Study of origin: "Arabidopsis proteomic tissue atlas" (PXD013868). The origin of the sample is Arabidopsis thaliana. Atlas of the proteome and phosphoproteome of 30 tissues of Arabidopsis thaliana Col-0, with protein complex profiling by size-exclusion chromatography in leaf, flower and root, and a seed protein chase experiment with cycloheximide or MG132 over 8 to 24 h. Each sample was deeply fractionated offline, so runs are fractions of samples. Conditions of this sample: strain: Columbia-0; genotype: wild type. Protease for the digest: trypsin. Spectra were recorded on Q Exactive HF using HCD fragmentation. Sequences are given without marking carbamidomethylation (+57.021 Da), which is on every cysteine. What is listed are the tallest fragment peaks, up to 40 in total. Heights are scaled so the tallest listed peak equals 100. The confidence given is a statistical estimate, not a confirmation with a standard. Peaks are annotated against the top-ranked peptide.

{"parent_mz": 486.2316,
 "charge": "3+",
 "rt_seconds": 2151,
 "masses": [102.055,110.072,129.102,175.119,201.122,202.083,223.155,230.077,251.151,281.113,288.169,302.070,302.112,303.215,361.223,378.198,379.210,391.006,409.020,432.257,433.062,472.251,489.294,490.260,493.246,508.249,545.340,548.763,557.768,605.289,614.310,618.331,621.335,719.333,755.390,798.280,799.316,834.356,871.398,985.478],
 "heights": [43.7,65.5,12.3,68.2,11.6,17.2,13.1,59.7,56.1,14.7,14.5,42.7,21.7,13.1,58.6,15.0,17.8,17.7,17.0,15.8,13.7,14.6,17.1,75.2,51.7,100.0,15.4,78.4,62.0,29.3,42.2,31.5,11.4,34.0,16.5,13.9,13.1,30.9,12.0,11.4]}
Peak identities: 175.119 (y1), 489.294 (y3), 618.331 (y4), 755.390 (y5), 378.198 (y5++), 985.478 (y7), 493.246 (y7++), 557.768 (y8++), 614.310 (y9++), 230.077 (b2), 548.763 (y8-H2O++), 202.083 (a2), 102.055 (immonium E), 110.072 (immonium H)
Top hit: NDLETEHEKWR [0.99]
Modifications: none; Molecular formula: C62H93N19O22; Theoretical neutral mass: 1455.6743 Da; Precursor error: -0.9 ppm; Matched intensity: 46%; Bonds covered: 7 of 10; Observed mass: 1455.673 Da; Order not shown by the fragments: N1-D2, T5-E6, K9-W10
Apparently also in the isolation window: HLQEIDNDESVR/3 at m/z 485.57, with 251.151 (b2), 379.210 (b3), 490.260 (y4), 508.249 (b4), 605.289 (y5), 621.335 (b5), 719.333 (y6), 834.356 (y7)